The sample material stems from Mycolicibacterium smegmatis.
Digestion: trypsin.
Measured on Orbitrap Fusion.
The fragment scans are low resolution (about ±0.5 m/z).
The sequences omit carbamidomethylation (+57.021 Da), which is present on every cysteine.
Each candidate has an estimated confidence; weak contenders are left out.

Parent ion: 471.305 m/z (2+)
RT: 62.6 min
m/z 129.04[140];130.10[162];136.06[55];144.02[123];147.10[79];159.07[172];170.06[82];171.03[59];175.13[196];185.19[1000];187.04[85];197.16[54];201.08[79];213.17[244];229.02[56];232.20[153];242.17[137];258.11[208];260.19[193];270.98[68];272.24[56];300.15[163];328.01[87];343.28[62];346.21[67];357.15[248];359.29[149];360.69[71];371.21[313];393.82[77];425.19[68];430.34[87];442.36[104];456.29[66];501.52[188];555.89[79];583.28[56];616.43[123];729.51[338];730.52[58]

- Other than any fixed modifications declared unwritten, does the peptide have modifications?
  No, nothing to report.

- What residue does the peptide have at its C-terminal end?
  K = lysine.

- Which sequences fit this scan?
  LVLDAAVLK
Est. probability: 99%
Alternatives: nothing close

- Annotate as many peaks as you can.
  y1-H2O	129.04
y1-NH3	130.10
y1	147.10
a2	185.19
b2	213.17
y2-H2O	242.17
y2	260.19
y3	359.29
y4	430.34
b6	583.28
y6	616.43
y7	729.51
y7 iso1	730.52

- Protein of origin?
  Cyclase/dehydrase (MSMEG_4251, A0R040), residues 54 to 62.

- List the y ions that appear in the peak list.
  y1, y2, y3, y4, y6 and y7.